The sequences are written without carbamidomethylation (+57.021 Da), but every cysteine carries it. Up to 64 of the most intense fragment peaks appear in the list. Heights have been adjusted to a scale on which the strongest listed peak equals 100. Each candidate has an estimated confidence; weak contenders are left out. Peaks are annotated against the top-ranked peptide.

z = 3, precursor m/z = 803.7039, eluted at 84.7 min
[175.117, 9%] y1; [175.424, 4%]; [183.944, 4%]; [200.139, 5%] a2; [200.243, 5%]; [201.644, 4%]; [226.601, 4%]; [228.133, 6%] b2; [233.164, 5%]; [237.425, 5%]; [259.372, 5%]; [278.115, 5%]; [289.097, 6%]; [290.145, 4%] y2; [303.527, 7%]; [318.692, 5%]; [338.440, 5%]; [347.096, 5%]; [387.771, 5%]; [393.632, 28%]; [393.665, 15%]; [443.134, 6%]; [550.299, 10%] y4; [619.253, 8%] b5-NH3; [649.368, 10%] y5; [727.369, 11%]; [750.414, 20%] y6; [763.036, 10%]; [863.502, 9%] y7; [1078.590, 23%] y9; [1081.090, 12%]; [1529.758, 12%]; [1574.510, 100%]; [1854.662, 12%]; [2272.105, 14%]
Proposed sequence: QVYNMFECQMSQLTVFLDR (90%)
PTMs: only the fixed ones; Elemental formula: C105H161N27O32S3; Calculated mass: 2408.0963 Da; Precursor mass error: -2.7 ppm; Bonds covered: 8 of 18; Observed mass: 2408.090 Da; Order not fixed by the main ion series: Q1-V2, Y3-M10, S11-Q12, F16-L17

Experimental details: Taxon: Schistosoma mansoni. Recorded for this sample: material: esophageal fragment; time: adult, 45 days after mouse infection. Protease used: trypsin.